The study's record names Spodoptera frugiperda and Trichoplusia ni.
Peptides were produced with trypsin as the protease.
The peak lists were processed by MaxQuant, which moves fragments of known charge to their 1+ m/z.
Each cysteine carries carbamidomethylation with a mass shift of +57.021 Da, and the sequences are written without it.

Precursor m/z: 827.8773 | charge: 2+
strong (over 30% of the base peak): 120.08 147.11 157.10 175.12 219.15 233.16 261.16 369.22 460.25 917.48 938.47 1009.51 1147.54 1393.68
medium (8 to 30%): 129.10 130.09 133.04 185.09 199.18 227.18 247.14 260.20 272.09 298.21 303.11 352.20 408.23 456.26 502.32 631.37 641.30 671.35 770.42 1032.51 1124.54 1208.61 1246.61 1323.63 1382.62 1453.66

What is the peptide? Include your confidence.
SPM[Oxidation]DSEDFVEELIK
Match probability: 0.99

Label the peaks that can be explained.
147.11: y1
260.20: y2
502.32: y4
631.37: y5
1208.61: y10
1323.63: y11
185.09: b2
129.10: y1-H2O
130.09: y1-NH3
157.10: a2
120.08: immonium F

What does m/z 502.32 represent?
m/z 502.32 represents y4, namely the last 4 residues (ELIK), charge 1+.

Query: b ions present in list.
b2.

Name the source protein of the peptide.
Rab3 GTPase-activating protein regulatory subunit isoform X1 (LOC118281585, A0A9R0EU52, Spodoptera frugiperda), residues 500 to 513 (shared; other genes: 1).

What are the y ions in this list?
y1, y2, y4, y5, y10 and y11.